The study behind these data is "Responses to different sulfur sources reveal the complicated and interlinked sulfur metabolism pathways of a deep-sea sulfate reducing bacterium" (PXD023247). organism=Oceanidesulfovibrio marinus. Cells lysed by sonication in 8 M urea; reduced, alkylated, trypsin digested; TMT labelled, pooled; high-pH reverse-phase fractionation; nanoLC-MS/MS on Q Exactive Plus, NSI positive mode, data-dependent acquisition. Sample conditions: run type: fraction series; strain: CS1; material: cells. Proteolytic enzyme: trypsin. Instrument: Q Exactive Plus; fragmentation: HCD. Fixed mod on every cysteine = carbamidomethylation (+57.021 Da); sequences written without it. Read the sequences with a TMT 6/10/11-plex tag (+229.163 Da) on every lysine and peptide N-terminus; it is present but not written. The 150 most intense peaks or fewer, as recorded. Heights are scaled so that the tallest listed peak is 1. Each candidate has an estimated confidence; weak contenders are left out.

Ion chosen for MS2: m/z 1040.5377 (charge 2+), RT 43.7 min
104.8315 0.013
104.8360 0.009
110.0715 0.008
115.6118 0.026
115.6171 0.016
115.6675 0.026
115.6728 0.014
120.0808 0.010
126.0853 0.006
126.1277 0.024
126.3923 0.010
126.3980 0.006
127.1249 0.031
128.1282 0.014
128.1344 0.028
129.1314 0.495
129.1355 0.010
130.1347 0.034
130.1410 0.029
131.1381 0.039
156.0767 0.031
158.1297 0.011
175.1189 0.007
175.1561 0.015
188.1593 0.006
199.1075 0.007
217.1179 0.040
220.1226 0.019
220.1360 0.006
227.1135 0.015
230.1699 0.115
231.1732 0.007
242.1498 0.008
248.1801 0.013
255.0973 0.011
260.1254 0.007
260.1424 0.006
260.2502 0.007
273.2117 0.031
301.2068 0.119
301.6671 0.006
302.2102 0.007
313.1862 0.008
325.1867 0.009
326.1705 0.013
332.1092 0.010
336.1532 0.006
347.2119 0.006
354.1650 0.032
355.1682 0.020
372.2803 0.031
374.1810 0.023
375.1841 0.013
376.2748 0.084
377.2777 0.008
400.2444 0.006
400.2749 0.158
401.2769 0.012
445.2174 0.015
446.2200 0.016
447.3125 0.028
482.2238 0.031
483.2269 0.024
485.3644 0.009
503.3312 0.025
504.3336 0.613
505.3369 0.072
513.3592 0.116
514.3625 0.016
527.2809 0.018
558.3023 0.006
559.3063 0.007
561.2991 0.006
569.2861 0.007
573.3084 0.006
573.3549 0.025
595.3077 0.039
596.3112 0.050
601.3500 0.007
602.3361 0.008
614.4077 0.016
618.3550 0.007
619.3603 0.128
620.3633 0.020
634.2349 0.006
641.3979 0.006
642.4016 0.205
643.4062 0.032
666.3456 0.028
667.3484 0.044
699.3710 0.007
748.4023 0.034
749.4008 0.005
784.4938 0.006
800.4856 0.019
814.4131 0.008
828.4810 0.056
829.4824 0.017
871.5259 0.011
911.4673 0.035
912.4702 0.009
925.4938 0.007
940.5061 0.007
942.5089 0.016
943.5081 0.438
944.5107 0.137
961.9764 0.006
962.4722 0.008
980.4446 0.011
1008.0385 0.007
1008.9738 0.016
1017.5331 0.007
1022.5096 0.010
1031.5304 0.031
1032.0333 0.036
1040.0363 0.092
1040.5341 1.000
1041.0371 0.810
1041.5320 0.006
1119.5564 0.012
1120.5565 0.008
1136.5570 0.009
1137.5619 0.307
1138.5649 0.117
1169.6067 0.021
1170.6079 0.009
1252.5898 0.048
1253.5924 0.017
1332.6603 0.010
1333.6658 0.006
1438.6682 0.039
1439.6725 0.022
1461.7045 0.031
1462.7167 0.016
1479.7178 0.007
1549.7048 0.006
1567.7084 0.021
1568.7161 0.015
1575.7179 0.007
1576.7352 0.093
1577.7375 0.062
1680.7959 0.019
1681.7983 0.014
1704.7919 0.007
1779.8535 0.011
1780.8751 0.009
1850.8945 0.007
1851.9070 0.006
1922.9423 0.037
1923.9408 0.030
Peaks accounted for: 126.1277 = tag reporter | 127.1249 = tag reporter | 128.1282 = tag reporter | 128.1344 = tag reporter | 129.1314 = tag reporter | 129.1355 = tag reporter | 130.1347 = tag reporter | 130.1410 = tag reporter | 131.1381 = tag reporter | 230.1699 = whole tag | 231.1732 = whole tag 13C | 273.2117 = a1 | 301.2068 = b1 | 302.2102 = b1 13C | 372.2803 = a2 | 376.2748 = y1 | 377.2777 = y1 13C | 400.2749 = b2 | 401.2769 = b2 13C | 447.3125 = y2 | 485.3644 = a3 | 504.3336 = y3 | 505.3369 = y3 13C | 513.3592 = b3 | 514.3625 = b3 13C | 569.2861 = y8(2+) | 601.3500 = y4-H2O | 602.3361 = y4-NH3 | 614.4077 = a4 | 619.3603 = y4 | 620.3633 = y4 13C | 634.2349 = int(PEYEN[+0.9840]) | 642.4016 = b4 | 643.4062 = b4 13C | 748.4023 = y5 | 749.4008 = y5 13C | 800.4856 = a5 | 828.4810 = b5 | 829.4824 = b5 13C | 911.4673 = y6 | 912.4702 = y6 13C | 925.4938 = b6-H2O | 943.5081 = b6 | 944.5107 = b6 13C | 1031.5304 = parent-H2O(2+) | 1032.0333 = parent-H2O(2+) 13C | 1040.5341 = parent(2+) | 1041.0371 = parent(2+) 13C | 1041.5320 = parent(2+) 13C2 | 1119.5564 = y8-H2O | 1120.5565 = y8-H2O 13C | 1137.5619 = y8 | 1138.5649 = y8 13C | 1169.6067 = b8 | 1170.6079 = b8 13C | 1252.5898 = y9 | 1253.5924 = y9 13C | 1332.6603 = b9 | 1333.6658 = b9 13C | 1438.6682 = y10 | 1439.6725 = y10 13C | 1461.7045 = b10 | 1462.7167 = b10 13C | 1549.7048 = y11-H2O | 1567.7084 = y11 | 1568.7161 = y11 13C | 1576.7352 = b11 | 1577.7375 = b11 13C | 1680.7959 = y12 | 1681.7983 = y12 13C | 1704.7919 = b13 | 1779.8535 = y13
Potential peptides:
* AVLEWDPEYEN[+0.9840]GAK, 0.99
Elemental formula: C89[13C]8H144N18[15N]2O30
Precursor error: +2.0 ppm
Share of listed intensity explained: 84%
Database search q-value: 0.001
Precursor neutral mass: 2079.061 Da
Order taken from the database: P7-E8